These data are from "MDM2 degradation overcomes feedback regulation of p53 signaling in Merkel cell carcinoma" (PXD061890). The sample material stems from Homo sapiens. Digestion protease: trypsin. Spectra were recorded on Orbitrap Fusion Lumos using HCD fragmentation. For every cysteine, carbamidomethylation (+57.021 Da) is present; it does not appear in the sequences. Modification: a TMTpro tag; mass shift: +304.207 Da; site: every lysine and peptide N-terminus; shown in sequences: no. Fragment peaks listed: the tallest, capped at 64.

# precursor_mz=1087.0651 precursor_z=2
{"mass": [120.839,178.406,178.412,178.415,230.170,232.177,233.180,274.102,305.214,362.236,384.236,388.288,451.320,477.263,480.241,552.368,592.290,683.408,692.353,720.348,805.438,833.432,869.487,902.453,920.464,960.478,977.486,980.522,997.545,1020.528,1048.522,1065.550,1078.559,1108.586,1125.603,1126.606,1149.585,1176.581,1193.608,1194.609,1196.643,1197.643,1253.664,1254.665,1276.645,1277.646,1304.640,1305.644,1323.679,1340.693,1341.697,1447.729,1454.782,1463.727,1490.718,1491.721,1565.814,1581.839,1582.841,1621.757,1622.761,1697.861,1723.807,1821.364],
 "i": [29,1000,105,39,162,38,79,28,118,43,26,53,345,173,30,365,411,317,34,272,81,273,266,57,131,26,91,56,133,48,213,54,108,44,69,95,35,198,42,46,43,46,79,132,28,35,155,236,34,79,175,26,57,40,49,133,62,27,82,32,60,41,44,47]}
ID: GDDQLSGAQQWMTK, probability 99%
Mods: only the fixed ones | Calculated monoisotopic mass: 2172.1130 Da | Precursor mass error: +1.2 ppm | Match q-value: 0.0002 | Source protein: Proline-rich protein PRCC (PRCC, Q92733) | Residues: 415-428 | Order taken from the database: none
Fragment assignments: 305.214 -> cleaved tag, 362.236 -> b1, 451.320 -> y1, 477.263 -> b2, 552.368 -> y2, 592.290 -> b3, 683.408 -> y3, 692.353 -> a4, 720.348 -> b4, 805.438 -> a5, 833.432 -> b5, 869.487 -> y4, 902.453 -> b6-H2O, 920.464 -> b6, 977.486 -> b7, 980.522 -> y5-NH3, 997.545 -> y5, 1020.528 -> a8, 1048.522 -> b8, 1078.559 -> parent-NH3^2, 1108.586 -> y6-NH3, 1125.603 -> y6, 1126.606 -> y6 13C, 1176.581 -> b9, 1196.643 -> y7, 1197.643 -> y7 13C, 1253.664 -> y8, 1276.645 -> a10, 1277.646 -> a10 13C, 1304.640 -> b10, 1305.644 -> b10 13C, 1323.679 -> y9-NH3, 1340.693 -> y9, 1490.718 -> b11, 1581.839 -> y11, 1621.757 -> b12, 1622.761 -> b12 13C